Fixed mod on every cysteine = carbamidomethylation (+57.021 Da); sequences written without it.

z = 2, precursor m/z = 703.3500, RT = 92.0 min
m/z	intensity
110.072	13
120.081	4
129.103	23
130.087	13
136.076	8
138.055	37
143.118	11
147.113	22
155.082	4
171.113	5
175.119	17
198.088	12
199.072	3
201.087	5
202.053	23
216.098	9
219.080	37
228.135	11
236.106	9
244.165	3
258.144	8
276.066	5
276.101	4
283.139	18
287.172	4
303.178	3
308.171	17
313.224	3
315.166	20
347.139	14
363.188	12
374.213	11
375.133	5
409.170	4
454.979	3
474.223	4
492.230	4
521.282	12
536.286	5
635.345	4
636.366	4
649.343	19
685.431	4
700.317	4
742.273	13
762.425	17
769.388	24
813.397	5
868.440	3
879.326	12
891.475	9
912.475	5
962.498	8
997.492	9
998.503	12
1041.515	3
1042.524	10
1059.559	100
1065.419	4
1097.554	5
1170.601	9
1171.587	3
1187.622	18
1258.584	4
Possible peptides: {"AM(+15.99)QPAEIQFAQR": "near certain"}
Chemical formula: C60H96N18O19S | Precursor mass error: +2.5 ppm | Intensity explained: 42% | Cleavages seen: 10 of 11 | Protein's organism: Homo sapiens | Precursor neutral mass: 1404.685 Da | Order taken from the database: A1-M2
Ions assigned:
m/z 120.081: Imm-F
m/z 155.082: b2-CH4SO
m/z 175.119: y1
m/z 219.080: b2
m/z 283.139: b3-CH4SO
m/z 303.178: y2
m/z 347.139: b3
m/z 374.213: y3
m/z 521.282: y4
m/z 649.343: y5
m/z 762.425: y6
m/z 891.475: y7
m/z 962.498: y8
m/z 1042.524: y9-NH3
m/z 1059.559: y9
m/z 1170.601: y10-NH3
m/z 1187.622: y10

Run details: The origin of the sample is Homo sapiens. Conditions of this sample: strain: HEK293T; material: cells; method: Q Exactive, data-dependent MS/MS. Which fragmentation method? HCD.